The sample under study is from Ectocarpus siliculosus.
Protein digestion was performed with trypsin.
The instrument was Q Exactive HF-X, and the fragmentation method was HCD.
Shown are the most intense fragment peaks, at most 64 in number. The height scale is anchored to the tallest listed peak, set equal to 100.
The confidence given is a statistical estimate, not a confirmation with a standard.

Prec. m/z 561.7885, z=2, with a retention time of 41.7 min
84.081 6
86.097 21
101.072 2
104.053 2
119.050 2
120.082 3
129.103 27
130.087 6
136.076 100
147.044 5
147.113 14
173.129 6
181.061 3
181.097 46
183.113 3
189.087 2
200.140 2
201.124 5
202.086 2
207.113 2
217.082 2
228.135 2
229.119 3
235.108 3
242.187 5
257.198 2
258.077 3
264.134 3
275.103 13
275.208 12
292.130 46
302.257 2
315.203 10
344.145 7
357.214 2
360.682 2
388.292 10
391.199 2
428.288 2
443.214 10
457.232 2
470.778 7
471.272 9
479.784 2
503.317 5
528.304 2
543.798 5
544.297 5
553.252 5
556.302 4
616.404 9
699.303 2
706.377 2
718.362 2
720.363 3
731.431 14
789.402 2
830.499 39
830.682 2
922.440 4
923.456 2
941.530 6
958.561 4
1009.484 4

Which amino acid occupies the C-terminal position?
Lysine, i.e. K.

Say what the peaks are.
147.11	y1 +K
315.20	y3 +PA
428.29	y4 +L
706.38	y6 +YD
1009.48	y9 +SSE
201.12	b2 +LS
129.10	y1-H2O
130.09	y1-NH3
200.14	y2-H2O
183.11	b2-H2O
173.13	a2
84.08	Imm-K-NH3
86.10	Imm-L/I
136.08	Imm-Y

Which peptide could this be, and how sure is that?
1. LSSEYDLPAK (confident)
Probably co-isolated: YQVDIDLKK [z=2] - y2 275.21, b2 292.13, y3 388.29, b3 391.20, y4 503.32, y5 616.40, y6 731.43, y7 830.50, y8 958.56